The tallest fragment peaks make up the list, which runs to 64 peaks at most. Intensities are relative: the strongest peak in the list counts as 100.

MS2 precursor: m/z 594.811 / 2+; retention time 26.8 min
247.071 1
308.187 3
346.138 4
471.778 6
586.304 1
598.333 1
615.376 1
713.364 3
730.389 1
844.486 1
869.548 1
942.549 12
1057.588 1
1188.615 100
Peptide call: MDVIDAVNRR [99%]
Mods: none | Explained intensity: 98% | Organism: Caulobacter vibrioides | Order not fixed by the main ion series: A6-R10
Peaks accounted for: 247.071 -> b2 | 308.187 -> y5^2 | 346.138 -> b3 | 471.778 -> y8^2 | 586.304 -> precursor-NH3^2 | 598.333 -> y5-NH3 | 615.376 -> y5 | 713.364 -> y6-NH3 | 730.389 -> y6 | 942.549 -> y8 | 1057.588 -> y9 | 1188.615 -> precursor

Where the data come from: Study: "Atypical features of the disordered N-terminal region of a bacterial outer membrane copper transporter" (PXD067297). The sample was taken from Caulobacter vibrioides NA1000. Enzymatic digestion was performed using trypsin. Data acquired on timsTOF Pro.